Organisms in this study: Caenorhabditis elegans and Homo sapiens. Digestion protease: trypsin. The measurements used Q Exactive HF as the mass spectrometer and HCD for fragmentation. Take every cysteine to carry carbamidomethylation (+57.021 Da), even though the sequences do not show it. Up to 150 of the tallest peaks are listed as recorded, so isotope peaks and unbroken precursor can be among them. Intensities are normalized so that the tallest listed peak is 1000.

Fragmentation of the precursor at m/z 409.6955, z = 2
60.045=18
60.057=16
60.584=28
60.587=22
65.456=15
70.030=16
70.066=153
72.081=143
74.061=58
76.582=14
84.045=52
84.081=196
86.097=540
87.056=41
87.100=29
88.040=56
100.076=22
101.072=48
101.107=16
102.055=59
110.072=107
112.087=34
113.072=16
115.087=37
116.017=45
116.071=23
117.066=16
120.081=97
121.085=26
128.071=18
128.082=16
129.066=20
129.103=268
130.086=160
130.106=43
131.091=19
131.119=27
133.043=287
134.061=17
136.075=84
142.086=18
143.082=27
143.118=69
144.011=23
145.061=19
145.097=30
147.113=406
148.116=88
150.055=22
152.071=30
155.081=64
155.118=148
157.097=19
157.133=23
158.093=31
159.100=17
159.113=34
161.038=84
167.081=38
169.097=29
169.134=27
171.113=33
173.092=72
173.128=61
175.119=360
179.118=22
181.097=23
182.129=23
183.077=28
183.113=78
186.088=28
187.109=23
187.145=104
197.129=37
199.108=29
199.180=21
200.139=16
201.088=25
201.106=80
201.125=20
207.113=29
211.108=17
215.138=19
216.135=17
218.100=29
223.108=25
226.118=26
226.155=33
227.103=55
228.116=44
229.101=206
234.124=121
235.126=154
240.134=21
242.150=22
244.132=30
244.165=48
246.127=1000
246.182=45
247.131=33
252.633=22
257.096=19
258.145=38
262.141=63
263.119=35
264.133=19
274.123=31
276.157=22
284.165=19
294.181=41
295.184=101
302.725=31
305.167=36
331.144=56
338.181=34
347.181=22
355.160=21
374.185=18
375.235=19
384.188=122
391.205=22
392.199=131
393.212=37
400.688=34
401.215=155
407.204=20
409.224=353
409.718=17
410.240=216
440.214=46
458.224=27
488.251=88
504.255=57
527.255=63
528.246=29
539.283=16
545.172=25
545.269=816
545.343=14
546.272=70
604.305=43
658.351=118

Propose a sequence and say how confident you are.
CLGSPER
How sure: secure, 99%

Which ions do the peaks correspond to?
imm. S 60.045, imm. P 70.066, imm. E-H2O 84.045, imm. L/I 86.097, imm. L/I 13C 87.100, imm. E 102.055, imm. R-NH3 112.087, GS-CO internal 117.066, a(1) 133.043, LG-CO internal 143.118, GS internal 145.061, y(1)-NH3 158.093, LG internal 171.113, y(1) 175.119, PE-CO internal 199.108, PE internal 227.103, LGS-H2O internal 240.134, a(2) 246.127, a(2) 13C 247.131, LGS internal 258.145, y(5)-H2O++ 264.133, b(2) 274.123, b(3) 331.144, y(3)-NH3 384.188, parent-H2O++ 400.688, y(3) 401.215, y(4) 488.251, y(5)-H2O 527.255, y(5)-NH3 528.246, y(5) 545.269, y(5) 13C 546.272, y(6) 658.351